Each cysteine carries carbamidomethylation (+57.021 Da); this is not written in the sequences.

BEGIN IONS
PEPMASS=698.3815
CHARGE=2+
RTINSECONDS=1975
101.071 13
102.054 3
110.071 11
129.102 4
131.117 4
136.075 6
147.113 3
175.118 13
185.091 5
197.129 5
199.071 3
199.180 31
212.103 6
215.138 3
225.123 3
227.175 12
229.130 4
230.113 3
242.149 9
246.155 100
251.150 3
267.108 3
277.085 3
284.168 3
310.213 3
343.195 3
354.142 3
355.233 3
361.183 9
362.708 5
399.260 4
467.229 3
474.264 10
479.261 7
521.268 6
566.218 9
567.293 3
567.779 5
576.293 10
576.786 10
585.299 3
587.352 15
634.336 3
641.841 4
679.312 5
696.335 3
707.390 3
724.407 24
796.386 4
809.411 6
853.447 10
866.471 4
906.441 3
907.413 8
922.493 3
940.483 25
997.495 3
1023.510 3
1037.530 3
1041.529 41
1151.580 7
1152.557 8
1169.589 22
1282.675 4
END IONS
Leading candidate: ILQTSEHLLDAR
How sure: secure
Modified residues: none; Molecular formula: C60H102N18O20; Neutral mass: 1394.748 Da; Residues whose order the peaks leave open: none
Identified fragments:
175.118 y1
246.155 y2
361.183 y3
474.264 y4
587.352 y5
724.407 y6
362.708 y6 2+
853.447 y7
940.483 y8
1041.529 y9
521.268 y9 2+
1169.589 y10
585.299 y10 2+
1282.675 y11
641.841 y11 2+
227.175 b2
355.233 b3
809.411 b7
922.493 b8
229.130 y2-NH3
1023.510 y9-H2O
1151.580 y10-H2O
1152.557 y10-NH3
576.293 y10-H2O 2+
576.786 y10-NH3 2+
567.293 b10-NH3 2+
199.180 a2
212.103 internal QT-H2O
230.113 internal QT
242.149 internal LQ
251.150 internal HL
267.108 internal EH
343.195 internal LQT
354.142 internal SEH
479.261 internal HLLD
101.071 imm Q
102.054 imm E
110.071 imm H

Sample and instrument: Frag. method: HCD. The sample consists of synthetic peptides.